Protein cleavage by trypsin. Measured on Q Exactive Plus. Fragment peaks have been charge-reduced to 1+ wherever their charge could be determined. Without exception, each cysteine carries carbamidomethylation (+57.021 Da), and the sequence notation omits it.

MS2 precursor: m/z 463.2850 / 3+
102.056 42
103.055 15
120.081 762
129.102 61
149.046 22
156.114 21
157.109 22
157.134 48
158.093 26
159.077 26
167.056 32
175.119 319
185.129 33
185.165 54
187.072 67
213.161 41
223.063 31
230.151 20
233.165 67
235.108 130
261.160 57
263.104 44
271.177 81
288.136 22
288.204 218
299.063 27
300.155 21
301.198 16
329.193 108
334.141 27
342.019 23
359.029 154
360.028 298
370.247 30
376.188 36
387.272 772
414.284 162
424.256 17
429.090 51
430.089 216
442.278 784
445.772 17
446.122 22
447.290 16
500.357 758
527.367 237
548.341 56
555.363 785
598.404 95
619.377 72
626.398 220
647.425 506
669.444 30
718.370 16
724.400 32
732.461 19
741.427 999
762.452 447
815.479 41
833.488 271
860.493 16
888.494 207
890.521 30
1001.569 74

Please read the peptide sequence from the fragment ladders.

For the precursor at m/z 463.2850 in charge state 3+, the neutral mass is 1386.833 Da.

Start at 19.018 (water plus a proton) and follow the y series from the C-terminus:
y1 175.119: +156.101 = R
y2 288.204: +113.085 = L/I
y3 387.272: +99.068 = V
y4 500.357: +113.085 = L/I
y5 647.425: +147.068 = F
y6 762.452: +115.027 = D
y7 833.488: +71.036 = A
From the final y ion to the whole peptide (MH+): 554.35 = a gap of unknown composition

b ladder (N-terminus first), start = proton (1.007):
b? 329.193: +328.186 = a gap of unknown composition
b? 442.278: +113.085 = L/I
b? 555.363: +113.085 = L/I
b? 626.398: +71.035 = A
b? 741.427: +115.029 = D
b? 888.494: +147.067 = F

These steps get as far as <gap 328.186>LLADFLVLR, leaving the gaps open. L stands for leucine or isoleucine, which have the same mass.

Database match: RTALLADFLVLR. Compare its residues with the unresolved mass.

Gap 328.186 -> RTA (328.186)
Whole peptide: calculated 1386.835 Da, measured 1386.833.

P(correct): 99%
Ion assignments:
741.427  b7+
555.363  b5+
442.278  b4+
387.272  y3+
120.081  immonium F
500.357  y4+
647.425  y5+
762.452  y6+
175.119  y1+
833.488  y7+
527.367  a5+
626.398  b6+
288.204  y2+
888.494  b8+
414.284  a4+
235.108  internal DF-CO
329.193  b3+
598.404  a6+
271.177  y2-NH3+
233.165  internal FL-CO
187.072  internal AD
261.160  internal FL
185.165  internal LV-CO
157.134  internal AL-CO
263.104  internal DF
213.161  internal LV
815.479  y7-H2O+
376.188  internal DFL
185.129  internal AL
724.400  b7-NH3+
370.247  y3-NH3+
334.141  internal ADF
158.093  y1-NH3+
159.077  internal AD-CO
157.109  y1-H2O+
300.155  internal LAD
301.198  a3+